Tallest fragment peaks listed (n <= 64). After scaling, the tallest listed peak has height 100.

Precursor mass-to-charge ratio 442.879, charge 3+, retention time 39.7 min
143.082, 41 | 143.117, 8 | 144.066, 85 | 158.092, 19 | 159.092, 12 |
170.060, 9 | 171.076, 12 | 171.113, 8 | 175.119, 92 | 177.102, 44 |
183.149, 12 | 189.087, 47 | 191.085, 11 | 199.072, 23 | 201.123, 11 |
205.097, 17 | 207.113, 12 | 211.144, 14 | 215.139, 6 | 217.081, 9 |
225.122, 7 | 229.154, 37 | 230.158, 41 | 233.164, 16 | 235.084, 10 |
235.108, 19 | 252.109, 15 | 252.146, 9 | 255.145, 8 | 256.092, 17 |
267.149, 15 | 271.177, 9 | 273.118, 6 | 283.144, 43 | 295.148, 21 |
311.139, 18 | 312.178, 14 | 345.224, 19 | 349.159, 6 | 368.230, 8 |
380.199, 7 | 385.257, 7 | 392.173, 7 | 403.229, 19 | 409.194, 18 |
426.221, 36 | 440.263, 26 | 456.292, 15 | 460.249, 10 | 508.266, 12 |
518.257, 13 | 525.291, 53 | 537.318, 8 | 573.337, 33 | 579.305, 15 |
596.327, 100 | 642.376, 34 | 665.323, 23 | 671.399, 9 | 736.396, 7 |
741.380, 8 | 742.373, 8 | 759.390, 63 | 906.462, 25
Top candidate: DTGFFYAVNHR
Certainty: firm, 99%
PTMs: none; Monoisotopic mass: 1325.6153 Da; Intensity explained: 54%; From protein: Isopenicillin N synthase (MMYC01_200574, A0A175WGJ3); Protein positions: 38-48; Measured neutral mass: 1325.615 Da
Fragment ions: {"AV-28 internal": 143.12, "y1-17": 158.09, "AV internal": 171.11, "y1": 175.12, "GF-28 internal": 177.10, "a2": 189.09, "b2-18": 199.07, "GF internal": 205.10, "YA-28 internal": 207.11, "b2": 217.08, "YA internal": 235.11, "NH internal": 252.11, "b3-18": 256.09, "FY-28 internal": 283.14, "y2-17": 295.15, "FY internal": 311.14, "y2": 312.18, "y6^2": 380.20, "y3-17": 409.19, "y3": 426.22, "y4-17": 508.27, "y4": 525.29, "y5-17": 579.31, "y5": 596.33, "y6": 759.39, "y7": 906.46}

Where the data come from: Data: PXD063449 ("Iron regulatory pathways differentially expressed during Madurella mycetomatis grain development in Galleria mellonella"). The analysed material came from Madurella mycetomatis. Conditions of this sample: strain: MM55; material: mycelia; treatment: iron limitation; time: 7 days; medium: iron-deplete yeast nitrogen base with glucose and glutamine, pH 6.5; extract: SDS lysate, FASP tryptic digest. The proteins were cleaved with trypsin. For these measurements the instrument was Q Exactive and fragmentation was done by HCD.